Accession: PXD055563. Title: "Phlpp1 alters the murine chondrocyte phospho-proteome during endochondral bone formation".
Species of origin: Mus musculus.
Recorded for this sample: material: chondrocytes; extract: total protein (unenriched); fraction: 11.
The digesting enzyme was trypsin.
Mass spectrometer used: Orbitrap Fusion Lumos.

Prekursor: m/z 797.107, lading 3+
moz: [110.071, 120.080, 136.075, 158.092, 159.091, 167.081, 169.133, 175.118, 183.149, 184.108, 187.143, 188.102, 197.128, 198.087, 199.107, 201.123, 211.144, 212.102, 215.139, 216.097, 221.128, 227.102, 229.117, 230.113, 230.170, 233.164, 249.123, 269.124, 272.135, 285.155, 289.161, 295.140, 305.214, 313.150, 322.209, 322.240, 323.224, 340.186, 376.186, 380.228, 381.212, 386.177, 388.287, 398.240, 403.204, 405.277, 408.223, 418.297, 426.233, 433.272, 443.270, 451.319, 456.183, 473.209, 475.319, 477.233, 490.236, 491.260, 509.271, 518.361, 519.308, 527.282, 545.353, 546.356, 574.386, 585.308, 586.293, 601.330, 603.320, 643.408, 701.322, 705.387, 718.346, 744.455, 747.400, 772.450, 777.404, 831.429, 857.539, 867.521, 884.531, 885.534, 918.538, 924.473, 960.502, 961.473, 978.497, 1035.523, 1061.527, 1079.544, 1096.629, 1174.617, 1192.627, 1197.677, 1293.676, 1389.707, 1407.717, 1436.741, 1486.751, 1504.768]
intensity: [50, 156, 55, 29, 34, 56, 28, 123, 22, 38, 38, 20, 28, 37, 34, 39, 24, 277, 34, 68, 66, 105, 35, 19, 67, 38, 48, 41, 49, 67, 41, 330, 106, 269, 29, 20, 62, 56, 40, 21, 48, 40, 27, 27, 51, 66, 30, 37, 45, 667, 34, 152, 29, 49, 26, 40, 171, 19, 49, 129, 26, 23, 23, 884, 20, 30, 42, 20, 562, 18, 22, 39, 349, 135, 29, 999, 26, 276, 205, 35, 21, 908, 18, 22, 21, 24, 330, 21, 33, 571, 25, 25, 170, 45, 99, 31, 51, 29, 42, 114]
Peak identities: Imm-F (120.080) | y1-17 (158.092) | y1 (175.118) | LP-28 internal (183.149) | PN-28 internal (184.108) | TL-28 internal (187.143) | NT-28 internal (188.102) | TL-18 internal (197.128) | NT-18 internal (198.087) | PE-28 internal (199.107) | IS internal (201.123) | LP internal (211.144) | PN internal (212.102) | TL internal (215.139) | NT internal (216.097) | TF-28 internal (221.128) | PE internal (227.102) | ID internal (229.117) | TF internal (249.123) | y2-17 (272.135) | y2 (289.161) | PNT-18 internal (295.140) | tag ion (305.214) | PNT internal (313.150) | LPE internal (340.186) | FID internal (376.186) | y3-17 (386.177) | y3 (403.204) | a1 (405.277) | LPNT internal (426.233) | b1 (433.272) | y4-17 (473.209) | TFID internal (477.233) | y4 (490.236) | a2 (518.361) | PNTLT internal (527.282) | b2 (546.356) | y5-18 (585.308) | y5-17 (586.293) | y5 (603.320) | b3 (643.408) | y6-17 (701.322) | y6 (718.346) | a4 (744.455) | b4 (772.450) | y7 (831.429) | a5 (857.539) | b5-18 (867.521) | b5 (885.534) | y8-17 (961.473) | y8 (978.497) | y9-18 (1061.527) | y9 (1079.544) | b7 (1096.629) | y10-18 (1174.617) | y10 (1192.627) | b8 (1197.677) | y11 (1293.676) | y12-18 (1389.707) | y12 (1407.717) | y13-18 (1486.751) | y13 (1504.768)
Best match: [TMTpro]-QLPELPNTLTFIDISNNR [99%]
Modified residues: a TMTpro tag on the N-terminus
Chemical formula: C100[13C]7H174N26[15N]2O33
Explained intensity: 87%
Backbone bonds with an ion: 17 of 17
From protein: Epiphycan (Epyc, P70186)
Protein positions: 205-222
Residues the ladder does not order: none